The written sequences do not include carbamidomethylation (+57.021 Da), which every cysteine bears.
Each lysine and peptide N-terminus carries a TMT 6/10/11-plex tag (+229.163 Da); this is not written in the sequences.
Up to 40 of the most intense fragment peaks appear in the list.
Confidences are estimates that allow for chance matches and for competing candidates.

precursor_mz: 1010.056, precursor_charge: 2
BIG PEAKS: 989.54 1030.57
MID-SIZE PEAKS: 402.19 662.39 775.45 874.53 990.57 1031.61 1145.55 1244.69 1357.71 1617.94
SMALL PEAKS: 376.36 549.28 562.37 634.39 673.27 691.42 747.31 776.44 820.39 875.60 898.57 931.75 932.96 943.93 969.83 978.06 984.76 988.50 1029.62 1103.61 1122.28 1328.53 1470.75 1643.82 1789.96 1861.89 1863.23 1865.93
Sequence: GDFLIVDPIEEGEK
Estimated confidence: confident
Mods: only the fixed ones; Formula: C86[13C]8H149N17[15N]2O29; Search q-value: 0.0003; Protein's organism: Homo sapiens; Order taken from the database: G1-D2, P8-I9, G12-E13
Fragment assignments:
376.36: y1+
402.19: b2+
549.28: b3+
562.37: y3+
634.39: a4+
662.39: b4+
673.27: y4-H2O+
691.42: y4+
747.31: a5+
775.45: b5+
776.44: b5+ 13C
820.39: y5+
874.53: b6+
875.60: b6+ 13C
989.54: b7+
990.57: b7+ 13C
1030.57: y7+
1031.61: y7+ 13C
1145.55: y8+
1244.69: y9+
1357.71: y10+
1470.75: y11+
1617.94: y12+
1643.82: b13+

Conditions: The biological material was derived from Homo sapiens. Protease for the digest: trypsin. Fragmentation was carried out by CID, with Orbitrap Fusion Lumos as the instrument. The fragment scans are low resolution (about ±0.5 m/z).